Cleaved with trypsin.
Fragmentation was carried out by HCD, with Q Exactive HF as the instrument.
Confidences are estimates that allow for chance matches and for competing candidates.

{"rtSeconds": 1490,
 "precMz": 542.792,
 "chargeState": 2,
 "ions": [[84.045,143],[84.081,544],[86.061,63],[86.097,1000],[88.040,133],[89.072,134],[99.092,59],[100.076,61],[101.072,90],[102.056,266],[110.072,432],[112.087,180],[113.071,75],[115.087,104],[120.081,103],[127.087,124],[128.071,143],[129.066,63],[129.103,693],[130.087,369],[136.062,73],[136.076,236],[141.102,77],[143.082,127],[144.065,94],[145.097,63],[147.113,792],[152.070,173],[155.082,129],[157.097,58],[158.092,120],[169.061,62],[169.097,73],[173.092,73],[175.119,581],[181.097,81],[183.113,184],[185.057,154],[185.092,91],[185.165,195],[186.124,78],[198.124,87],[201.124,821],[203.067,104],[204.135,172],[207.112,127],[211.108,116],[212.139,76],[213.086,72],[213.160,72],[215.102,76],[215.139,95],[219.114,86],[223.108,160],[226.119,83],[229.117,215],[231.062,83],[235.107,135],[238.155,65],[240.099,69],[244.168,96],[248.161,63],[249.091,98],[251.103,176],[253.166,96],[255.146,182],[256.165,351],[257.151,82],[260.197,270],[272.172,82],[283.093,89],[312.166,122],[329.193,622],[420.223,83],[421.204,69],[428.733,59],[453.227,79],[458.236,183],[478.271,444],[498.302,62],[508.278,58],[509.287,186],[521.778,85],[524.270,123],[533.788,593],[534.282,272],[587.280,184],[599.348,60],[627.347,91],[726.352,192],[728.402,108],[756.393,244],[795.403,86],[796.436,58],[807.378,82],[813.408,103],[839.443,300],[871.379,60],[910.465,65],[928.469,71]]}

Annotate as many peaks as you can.
| m/z | ion |
|---|---|
| 84.045 | imm(E-H2O) |
| 86.097 | imm(L/I) |
| 102.056 | a1 |
| 112.087 | imm(R-NH3) |
| 127.087 | int. GP-CO |
| 155.082 | int. GP |
| 158.092 | y1-NH3 |
| 175.119 | y1 |
| 185.165 | int. VL-CO |
| 201.124 | a2 |
| 211.108 | b2-H2O |
| 213.160 | int. VL |
| 229.117 | b2 |
| 255.146 | y2-NH3 |
| 272.172 | y2 |
| 312.166 | y3-NH3 |
| 329.193 | y3 |
| 420.223 | y7-NH3^2 |
| 428.733 | y7^2 |
| 458.236 | y4 |
| 478.271 | y8^2 |
| 498.302 | b4 |
| 533.788 | precursor-H2O^2 |
| 534.282 | precursor-NH3^2 |
| 587.280 | y5 |
| 599.348 | a5 |
| 627.347 | b5 |
| 726.352 | y6-NH3 |
| 756.393 | b6 |
| 795.403 | b7-H2O |
| 813.408 | b7 |
| 839.443 | y7-NH3 |
| 910.465 | b8 |

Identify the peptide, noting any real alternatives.
EVLREEGPR, probability 0.99

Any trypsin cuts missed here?
The chain stayed uncut after R4, which makes 1.

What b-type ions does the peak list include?
b2, b4, b5, b6, b7 and b8.